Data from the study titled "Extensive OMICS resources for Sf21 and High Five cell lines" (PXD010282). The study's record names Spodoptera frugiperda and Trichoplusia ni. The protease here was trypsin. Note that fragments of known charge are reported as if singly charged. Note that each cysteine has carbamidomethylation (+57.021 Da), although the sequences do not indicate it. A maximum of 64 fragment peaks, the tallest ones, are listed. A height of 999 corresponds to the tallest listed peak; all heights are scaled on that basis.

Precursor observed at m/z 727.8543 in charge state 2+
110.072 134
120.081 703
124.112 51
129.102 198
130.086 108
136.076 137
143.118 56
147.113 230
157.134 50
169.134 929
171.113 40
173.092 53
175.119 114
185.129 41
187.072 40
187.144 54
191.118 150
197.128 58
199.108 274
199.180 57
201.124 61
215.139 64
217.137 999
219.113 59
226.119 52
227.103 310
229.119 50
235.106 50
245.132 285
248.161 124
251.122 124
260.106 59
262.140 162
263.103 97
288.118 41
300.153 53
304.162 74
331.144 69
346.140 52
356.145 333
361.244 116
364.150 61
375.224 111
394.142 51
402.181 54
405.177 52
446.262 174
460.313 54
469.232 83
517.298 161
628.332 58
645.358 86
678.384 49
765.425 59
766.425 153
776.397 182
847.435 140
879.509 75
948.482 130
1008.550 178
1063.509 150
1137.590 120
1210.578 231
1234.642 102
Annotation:
imm(F) 120.081
y1-H2O+ 129.102
y1-NH3+ 130.086
y1+ 147.113
internal AL-CO 157.134
internal TA 173.092
internal AL 185.129
internal LD-CO 201.124
a2+ 217.137
internal LD 229.119
internal FD-CO 235.106
b2+ 245.132
internal MQ 260.106
y2+ 262.140
internal FD 263.103
internal DTA 288.118
internal ALD 300.153
internal AMQ 331.144
internal FDT-H2O 346.140
internal FDT 364.150
y3+ 375.224
internal MFD 394.142
internal AMQA 402.181
y4+ 446.262
y5+ 517.298
y6-NH3+ 628.332
y6+ 645.358
y7+ 776.397
y8+ 847.435
y9+ 948.482
y10+ 1063.509
y11+ 1210.578
Shortlist: {"IMFDTAMQAALDK": 0.99}
PTMs: none | Chemical formula: C63H103N15O20S2 | Precursor error: -0.3 ppm | Matched intensity: 54% | Cleavages seen: 11 of 12